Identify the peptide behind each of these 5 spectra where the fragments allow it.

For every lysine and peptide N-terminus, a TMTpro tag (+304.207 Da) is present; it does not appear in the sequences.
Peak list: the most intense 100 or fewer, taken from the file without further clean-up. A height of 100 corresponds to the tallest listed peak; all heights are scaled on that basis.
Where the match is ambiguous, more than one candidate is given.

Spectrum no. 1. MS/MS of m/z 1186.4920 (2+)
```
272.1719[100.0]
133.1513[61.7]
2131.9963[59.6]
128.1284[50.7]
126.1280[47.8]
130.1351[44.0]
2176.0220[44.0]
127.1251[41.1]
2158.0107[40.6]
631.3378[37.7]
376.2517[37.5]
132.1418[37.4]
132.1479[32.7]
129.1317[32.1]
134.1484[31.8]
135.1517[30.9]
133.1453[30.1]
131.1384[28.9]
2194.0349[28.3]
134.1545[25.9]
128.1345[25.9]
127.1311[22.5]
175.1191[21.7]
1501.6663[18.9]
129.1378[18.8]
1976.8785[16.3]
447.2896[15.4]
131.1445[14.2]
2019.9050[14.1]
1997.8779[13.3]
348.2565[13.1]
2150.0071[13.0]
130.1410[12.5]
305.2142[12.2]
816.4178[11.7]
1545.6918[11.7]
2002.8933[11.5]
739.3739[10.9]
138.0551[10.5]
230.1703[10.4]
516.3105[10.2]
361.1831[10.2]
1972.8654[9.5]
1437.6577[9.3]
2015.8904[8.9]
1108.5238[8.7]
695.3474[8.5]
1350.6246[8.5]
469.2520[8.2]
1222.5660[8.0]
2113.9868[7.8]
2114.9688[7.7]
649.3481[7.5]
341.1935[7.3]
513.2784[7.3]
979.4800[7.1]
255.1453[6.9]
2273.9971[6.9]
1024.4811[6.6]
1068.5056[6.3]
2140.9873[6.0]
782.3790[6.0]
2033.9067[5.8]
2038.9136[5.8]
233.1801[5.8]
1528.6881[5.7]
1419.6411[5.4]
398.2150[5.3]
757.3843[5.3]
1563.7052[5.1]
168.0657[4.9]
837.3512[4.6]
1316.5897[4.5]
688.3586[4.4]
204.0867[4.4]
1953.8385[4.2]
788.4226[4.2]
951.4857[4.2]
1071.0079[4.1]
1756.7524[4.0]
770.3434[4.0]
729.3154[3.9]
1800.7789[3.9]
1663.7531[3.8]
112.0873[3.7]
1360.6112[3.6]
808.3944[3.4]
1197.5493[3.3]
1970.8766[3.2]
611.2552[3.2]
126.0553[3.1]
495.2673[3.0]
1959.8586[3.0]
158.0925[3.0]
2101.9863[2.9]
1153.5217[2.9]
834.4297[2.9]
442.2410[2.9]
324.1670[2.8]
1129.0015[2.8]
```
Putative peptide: AAS[+79.9663]DGQYENQSPEATS[+79.9663]PR
Confidence in the match: very strong
Modified residues: phosphorylation on S3 and phosphorylation on S16
Mass error: +0.1 ppm
Explained intensity: 67%
Bond coverage: 7 of 17
Residues the ladder does not order: S3-D4, G5-S11, P12-E13, A14-S16
Peaks accounted for: 272.1719 (y2), 133.1513 (reporter), 128.1284 (reporter), 126.1280 (reporter), 130.1351 (reporter), 127.1251 (reporter), 631.3378 (b4-H3PO4), 376.2517 (b1), 132.1418 (reporter), 132.1479 (reporter), 129.1317 (reporter), 134.1484 (reporter), 135.1517 (reporter), 133.1453 (reporter), 131.1384 (reporter), 134.1545 (reporter), 128.1345 (reporter), 127.1311 (reporter), 175.1191 (y1), 129.1378 (reporter), 447.2896 (b2), 131.1445 (reporter), 348.2565 (a1), 130.1410 (reporter), 305.2142 (tag ion), 816.4178 (b6-H3PO4), 1545.6918 (y14-H3PO4), 739.3739 (y7-H3PO4), 516.3105 (b3-H3PO4), 1437.6577 (b11-H3PO4), 1108.5238 (b8-H3PO4), 1350.6246 (b10-H3PO4), 1222.5660 (b9-H3PO4), 341.1935 (y3-H3PO4), 513.2784 (y5-H3PO4), 979.4800 (b7-H3PO4), 255.1453 (y2-NH3), 1068.5056 (y10-H3PO4), 837.3512 (y7), 688.3586 (b5-H3PO4), 729.3154 (b4), 1663.7531 (b13-H3PO4), 112.0873 (imm(R-NH3)), 1360.6112 (y12-H3PO4), 1197.5493 (y11-H3PO4), 611.2552 (y5), 158.0925 (y1-NH3), 442.2410 (y4-H3PO4)

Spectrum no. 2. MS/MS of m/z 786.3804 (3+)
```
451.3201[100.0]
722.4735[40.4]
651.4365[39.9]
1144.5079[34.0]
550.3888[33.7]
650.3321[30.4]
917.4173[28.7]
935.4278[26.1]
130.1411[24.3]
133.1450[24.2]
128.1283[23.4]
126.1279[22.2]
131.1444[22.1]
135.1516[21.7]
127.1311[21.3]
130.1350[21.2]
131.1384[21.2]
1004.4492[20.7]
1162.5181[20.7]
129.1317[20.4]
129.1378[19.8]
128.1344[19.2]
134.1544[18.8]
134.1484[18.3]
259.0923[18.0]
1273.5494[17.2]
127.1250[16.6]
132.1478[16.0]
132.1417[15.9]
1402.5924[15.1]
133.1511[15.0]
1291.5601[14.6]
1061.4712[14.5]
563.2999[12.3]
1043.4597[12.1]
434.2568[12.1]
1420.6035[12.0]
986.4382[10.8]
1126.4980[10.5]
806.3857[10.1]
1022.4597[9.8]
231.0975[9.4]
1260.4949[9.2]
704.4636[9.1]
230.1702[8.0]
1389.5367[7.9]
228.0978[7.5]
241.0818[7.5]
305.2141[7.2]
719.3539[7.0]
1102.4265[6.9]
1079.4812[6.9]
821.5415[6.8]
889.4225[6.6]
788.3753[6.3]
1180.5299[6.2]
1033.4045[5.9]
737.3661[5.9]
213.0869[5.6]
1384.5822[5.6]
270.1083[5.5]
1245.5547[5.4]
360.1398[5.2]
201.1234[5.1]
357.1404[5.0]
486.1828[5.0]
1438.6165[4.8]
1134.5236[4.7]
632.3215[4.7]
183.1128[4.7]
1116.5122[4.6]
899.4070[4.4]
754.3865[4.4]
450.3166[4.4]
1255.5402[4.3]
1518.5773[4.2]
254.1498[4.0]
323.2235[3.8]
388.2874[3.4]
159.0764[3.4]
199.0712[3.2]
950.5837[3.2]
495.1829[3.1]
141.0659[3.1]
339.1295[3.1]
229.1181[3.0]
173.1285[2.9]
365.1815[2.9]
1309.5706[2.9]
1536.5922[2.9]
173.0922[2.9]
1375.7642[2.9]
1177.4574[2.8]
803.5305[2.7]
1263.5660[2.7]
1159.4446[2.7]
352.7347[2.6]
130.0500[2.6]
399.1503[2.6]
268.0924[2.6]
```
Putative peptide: EESSS[+79.9663]ESGTEEVATVK
Confidence in the match: strong
Alternative assignments: EESS[+79.9663]SESGTEEVATVK, very weak
These differ only in where the modification sits.
Modified residues: phosphorylation on S5
Mass error: +0.6 ppm
Explained intensity: 72%
Bond coverage: 12 of 15
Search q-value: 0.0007
Residues the ladder does not order: S5-E6, S7-G8, T9-E10
Peaks accounted for under the best match: 451.3201 (y1), 722.4735 (y4), 651.4365 (y3), 550.3888 (y2), 650.3321 (b3), 935.4278 (b6-H3PO4), 130.1411 (reporter), 133.1450 (reporter), 128.1283 (reporter), 126.1279 (reporter), 131.1444 (reporter), 135.1516 (reporter), 127.1311 (reporter), 130.1350 (reporter), 131.1384 (reporter), 129.1317 (reporter), 129.1378 (reporter), 128.1344 (reporter), 134.1544 (reporter), 134.1484 (reporter), 259.0923 (int. EE), 127.1250 (reporter), 132.1478 (reporter), 132.1417 (reporter), 133.1511 (reporter), 563.2999 (b2), 434.2568 (b1), 806.3857 (b5-H3PO4), 1022.4597 (b7-H3PO4), 231.0975 (int. TE), 1260.4949 (b9-H2O), 704.4636 (y4-H2O), 1389.5367 (b10-H2O), 241.0818 (int. EE-H2O), 305.2141 (tag ion), 719.3539 (b4-H2O), 1102.4265 (b7-H2O), 1079.4812 (b8-H3PO4), 821.5415 (y5), 1180.5299 (b9-H3PO4), 1033.4045 (b6), 737.3661 (b4), 213.0869 (int. TE-H2O), 360.1398 (int. TEE), 201.1234 (int. TV), 1438.6165 (b11-H3PO4), 632.3215 (b3-H2O), 183.1128 (int. TV-H2O), 1518.5773 (b11-H2O), 159.0764 (int. GT), 950.5837 (y6), 141.0659 (int. GT-H2O), 229.1181 (int. EV), 173.1285 (int. TV-CO), 1309.5706 (b10-H3PO4), 1536.5922 (b11), 173.0922 (int. AT), 1177.4574 (b8), 803.5305 (y5-H2O), 1159.4446 (b8-H2O), 352.7347 (y4-H2O++)

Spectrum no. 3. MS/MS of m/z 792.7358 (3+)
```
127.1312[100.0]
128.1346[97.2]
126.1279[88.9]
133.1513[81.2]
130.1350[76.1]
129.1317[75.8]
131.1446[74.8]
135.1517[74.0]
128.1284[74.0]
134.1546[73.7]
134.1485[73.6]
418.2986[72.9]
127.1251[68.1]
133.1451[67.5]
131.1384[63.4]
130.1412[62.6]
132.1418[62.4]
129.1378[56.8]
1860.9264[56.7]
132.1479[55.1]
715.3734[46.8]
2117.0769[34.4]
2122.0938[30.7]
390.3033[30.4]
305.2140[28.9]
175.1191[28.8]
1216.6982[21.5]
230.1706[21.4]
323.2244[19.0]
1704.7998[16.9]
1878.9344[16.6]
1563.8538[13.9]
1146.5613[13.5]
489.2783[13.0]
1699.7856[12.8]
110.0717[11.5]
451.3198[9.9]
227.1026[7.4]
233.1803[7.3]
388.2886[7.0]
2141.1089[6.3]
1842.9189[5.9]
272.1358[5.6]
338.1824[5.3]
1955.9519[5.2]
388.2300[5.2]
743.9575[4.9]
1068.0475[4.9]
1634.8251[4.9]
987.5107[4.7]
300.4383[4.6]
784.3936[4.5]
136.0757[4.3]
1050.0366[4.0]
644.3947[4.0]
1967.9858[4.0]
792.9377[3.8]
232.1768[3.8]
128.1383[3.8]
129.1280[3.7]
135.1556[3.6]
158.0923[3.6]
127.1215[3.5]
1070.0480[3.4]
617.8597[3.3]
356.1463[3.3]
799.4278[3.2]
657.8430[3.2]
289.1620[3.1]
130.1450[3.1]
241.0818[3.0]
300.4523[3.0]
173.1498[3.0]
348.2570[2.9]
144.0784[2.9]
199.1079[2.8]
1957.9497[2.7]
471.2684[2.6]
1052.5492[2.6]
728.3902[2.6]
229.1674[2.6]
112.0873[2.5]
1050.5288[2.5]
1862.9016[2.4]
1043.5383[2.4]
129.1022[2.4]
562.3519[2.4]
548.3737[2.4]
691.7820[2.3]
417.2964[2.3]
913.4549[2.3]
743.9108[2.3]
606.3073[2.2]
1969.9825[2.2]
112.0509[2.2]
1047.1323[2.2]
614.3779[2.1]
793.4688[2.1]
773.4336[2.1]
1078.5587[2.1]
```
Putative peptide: IPEESSDKS[+79.9663]PETVNR
Confidence in the match: very strong
Modified residues: phosphorylation on S9
Mass error: -0.5 ppm
Explained intensity: 84%
Bond coverage: 9 of 14
Residues the ladder does not order: P2-E3, S5-D7, K8-S9, P10-E11
Peaks accounted for: 127.1312 (reporter), 128.1346 (reporter), 126.1279 (reporter), 133.1513 (reporter), 130.1350 (reporter), 129.1317 (reporter), 131.1446 (reporter), 135.1517 (reporter), 128.1284 (reporter), 134.1546 (reporter), 134.1485 (reporter), 418.2986 (b1), 127.1251 (reporter), 133.1451 (reporter), 131.1384 (reporter), 130.1412 (reporter), 132.1418 (reporter), 129.1378 (reporter), 1860.9264 (y14-H3PO4), 132.1479 (reporter), 715.3734 (y6), 390.3033 (a1), 305.2140 (tag ion), 175.1191 (y1), 1216.6982 (y8-H3PO4), 1563.8538 (b9-H3PO4), 489.2783 (y4), 227.1026 (int. PE), 272.1358 (y2-NH3), 388.2300 (y3), 1634.8251 (y12-H3PO4), 784.3936 (y7-H3PO4), 644.3947 (b3), 128.1383 (reporter), 129.1280 (reporter), 135.1556 (reporter), 158.0923 (y1-NH3), 127.1215 (reporter), 356.1463 (int. PEE), 657.8430 (y8++), 289.1620 (y2), 130.1450 (reporter), 199.1079 (int. PE-CO), 471.2684 (y4-H2O), 1052.5492 (b14-H3PO4++), 112.0873 (imm(R-NH3)), 773.4336 (b4)

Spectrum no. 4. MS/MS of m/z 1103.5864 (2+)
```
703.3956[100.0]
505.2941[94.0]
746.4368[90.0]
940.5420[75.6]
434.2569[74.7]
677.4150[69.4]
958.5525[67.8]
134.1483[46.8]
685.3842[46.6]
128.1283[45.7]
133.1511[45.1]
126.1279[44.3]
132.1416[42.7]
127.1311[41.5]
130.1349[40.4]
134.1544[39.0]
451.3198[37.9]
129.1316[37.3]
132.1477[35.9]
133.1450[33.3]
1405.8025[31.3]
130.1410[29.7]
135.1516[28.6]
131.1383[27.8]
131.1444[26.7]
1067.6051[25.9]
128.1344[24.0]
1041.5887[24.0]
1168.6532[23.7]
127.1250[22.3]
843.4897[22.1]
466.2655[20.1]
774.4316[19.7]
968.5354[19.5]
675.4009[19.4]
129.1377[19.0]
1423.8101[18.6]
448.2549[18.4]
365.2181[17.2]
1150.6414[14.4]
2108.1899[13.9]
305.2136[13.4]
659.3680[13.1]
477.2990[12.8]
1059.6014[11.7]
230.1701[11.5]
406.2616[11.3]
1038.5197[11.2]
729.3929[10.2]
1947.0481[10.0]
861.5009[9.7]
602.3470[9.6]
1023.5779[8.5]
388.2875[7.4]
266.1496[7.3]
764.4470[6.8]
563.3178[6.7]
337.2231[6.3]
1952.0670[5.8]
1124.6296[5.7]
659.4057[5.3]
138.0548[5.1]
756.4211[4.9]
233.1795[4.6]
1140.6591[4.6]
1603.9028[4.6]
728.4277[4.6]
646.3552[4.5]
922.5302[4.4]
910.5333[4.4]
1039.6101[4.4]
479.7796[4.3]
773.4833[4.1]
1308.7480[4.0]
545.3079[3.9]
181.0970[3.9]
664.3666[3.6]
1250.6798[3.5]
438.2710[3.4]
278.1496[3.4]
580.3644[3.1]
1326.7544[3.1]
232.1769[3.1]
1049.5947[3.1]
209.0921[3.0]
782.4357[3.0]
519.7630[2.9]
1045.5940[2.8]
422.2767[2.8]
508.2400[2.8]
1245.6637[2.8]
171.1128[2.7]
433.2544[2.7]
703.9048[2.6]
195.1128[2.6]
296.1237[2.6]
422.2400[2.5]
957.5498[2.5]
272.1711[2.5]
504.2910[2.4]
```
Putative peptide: EAPTPPAVTPPS[+79.9663]PEK
Confidence in the match: strong
Modified residues: phosphorylation on S12
Mass error: +0.1 ppm
Explained intensity: 82%
Bond coverage: 10 of 14
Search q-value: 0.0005
Residues the ladder does not order: P5-A7, P10-S12
Peaks accounted for: 703.3956 (b4), 505.2941 (b2), 746.4368 (y4-H3PO4), 940.5420 (y6-H3PO4), 434.2569 (b1), 677.4150 (y3), 134.1483 (reporter), 685.3842 (b4-H2O), 128.1283 (reporter), 133.1511 (reporter), 126.1279 (reporter), 132.1416 (reporter), 127.1311 (reporter), 130.1349 (reporter), 134.1544 (reporter), 451.3198 (y1), 129.1316 (reporter), 132.1477 (reporter), 133.1450 (reporter), 1405.8025 (y11-H3PO4), 130.1410 (reporter), 135.1516 (reporter), 131.1383 (reporter), 131.1444 (reporter), 1067.6051 (b8), 128.1344 (reporter), 1041.5887 (y7-H3PO4), 1168.6532 (b9), 127.1250 (reporter), 843.4897 (y5-H3PO4), 466.2655 (int. PPAVT), 968.5354 (b7), 675.4009 (a4), 129.1377 (reporter), 365.2181 (int. PPAV), 1150.6414 (b9-H2O), 305.2136 (tag ion), 477.2990 (a2), 406.2616 (a1), 1038.5197 (y6), 602.3470 (b3), 266.1496 (int. PPA), 563.3178 (int. PTPPAV), 659.4057 (y3-H2O), 1140.6591 (y8-H3PO4), 1603.9028 (y13-H3PO4), 1039.6101 (a8), 1308.7480 (y10-H3PO4), 580.3644 (y2), 1049.5947 (b8-H2O), 782.4357 (b5-H2O), 171.1128 (int. AV), 195.1128 (int. PP)

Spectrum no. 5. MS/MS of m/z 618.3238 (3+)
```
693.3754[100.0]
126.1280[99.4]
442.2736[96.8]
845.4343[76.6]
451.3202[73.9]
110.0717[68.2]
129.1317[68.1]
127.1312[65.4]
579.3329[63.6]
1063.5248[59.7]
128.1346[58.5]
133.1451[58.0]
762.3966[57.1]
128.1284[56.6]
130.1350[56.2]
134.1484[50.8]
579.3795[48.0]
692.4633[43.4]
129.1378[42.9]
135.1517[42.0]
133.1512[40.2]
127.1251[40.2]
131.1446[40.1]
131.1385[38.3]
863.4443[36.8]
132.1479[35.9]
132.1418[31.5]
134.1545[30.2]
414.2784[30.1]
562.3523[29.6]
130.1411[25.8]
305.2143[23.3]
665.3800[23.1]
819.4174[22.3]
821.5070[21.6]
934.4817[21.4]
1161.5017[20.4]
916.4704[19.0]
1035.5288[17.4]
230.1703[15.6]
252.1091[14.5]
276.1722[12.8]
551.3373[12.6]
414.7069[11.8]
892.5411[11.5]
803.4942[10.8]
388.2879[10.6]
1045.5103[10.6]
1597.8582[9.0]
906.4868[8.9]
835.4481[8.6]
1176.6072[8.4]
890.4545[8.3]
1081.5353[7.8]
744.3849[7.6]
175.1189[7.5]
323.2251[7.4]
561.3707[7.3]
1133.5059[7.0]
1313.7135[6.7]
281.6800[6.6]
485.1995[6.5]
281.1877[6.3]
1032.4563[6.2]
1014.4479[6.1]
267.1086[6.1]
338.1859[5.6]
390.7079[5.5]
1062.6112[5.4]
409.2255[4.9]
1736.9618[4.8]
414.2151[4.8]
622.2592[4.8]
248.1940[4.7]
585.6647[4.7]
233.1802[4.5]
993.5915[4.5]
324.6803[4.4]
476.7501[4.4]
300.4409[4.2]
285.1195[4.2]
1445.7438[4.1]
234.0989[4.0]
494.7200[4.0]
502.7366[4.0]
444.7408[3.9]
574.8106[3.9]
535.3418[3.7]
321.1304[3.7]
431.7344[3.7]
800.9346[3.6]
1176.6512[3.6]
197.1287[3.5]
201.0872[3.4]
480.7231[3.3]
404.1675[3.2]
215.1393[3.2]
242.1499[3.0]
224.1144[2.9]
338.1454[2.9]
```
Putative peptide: HHNS[+79.9663]TAELQK
Confidence in the match: moderate
Alternative assignments: HHNST[+79.9663]AELQK, very weak
These differ only in where the modification sits.
Peaks accounted for under the best match: 693.3754 (b3), 126.1280 (reporter), 442.2736 (b1), 451.3202 (y1), 110.0717 (imm(H)), 129.1317 (reporter), 127.1312 (reporter), 579.3329 (b2), 1063.5248 (b7-H3PO4), 128.1346 (reporter), 133.1451 (reporter), 762.3966 (b4-H3PO4), 128.1284 (reporter), 130.1350 (reporter), 134.1484 (reporter), 579.3795 (y2), 692.4633 (y3), 129.1378 (reporter), 135.1517 (reporter), 133.1512 (reporter), 127.1251 (reporter), 131.1446 (reporter), 131.1385 (reporter), 863.4443 (b5-H3PO4), 132.1479 (reporter), 132.1418 (reporter), 134.1545 (reporter), 414.2784 (a1), 562.3523 (y2-NH3), 130.1411 (reporter), 305.2143 (tag ion), 665.3800 (a3), 821.5070 (y4), 934.4817 (b6-H3PO4), 1161.5017 (b7), 252.1091 (int. HN), 551.3373 (a2), 892.5411 (y5), 803.4942 (y4-H2O), 1176.6072 (b8-H3PO4), 561.3707 (y2-H2O), 1133.5059 (a7), 1313.7135 (y9-H3PO4), 281.6800 (y2-NH3++), 1032.4563 (b6), 1014.4479 (b6-H2O), 338.1859 (b3-H2O++), 1062.6112 (y7-H3PO4), 585.6647 (prec-H3PO4+++), 993.5915 (y6), 1176.6512 (y8-H3PO4), 201.0872 (int. AE), 242.1499 (int. LQ), 224.1144 (int. HN-CO)

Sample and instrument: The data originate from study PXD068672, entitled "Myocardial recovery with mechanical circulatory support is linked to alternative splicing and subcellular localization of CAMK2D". The sample material stems from Homo sapiens. The study looks for molecular signatures of myocardial recovery after left ventricular assist device (LVAD) support in heart failure. Paired pre- and post-LVAD left ventricular samples from responders and non-responders, plus non-failing control hearts, were profiled by TMTpro quantitative proteomics and phosphoproteomics. SP3 digestion with Lys-C/trypsin, serial TiO2 then Fe-NTA phosphopeptide enrichment, TMTpro labelling, high-pH reversed-phase fractionation into 12 fractions, nanoLC C18 on Q Exactive HF-X, MS2 by HCD. The digesting enzyme was trypsin. Which instrument? Q Exactive HF-X. Multiply charged fragments may be listed at their singly charged m/z, since the data were charge-deconvoluted.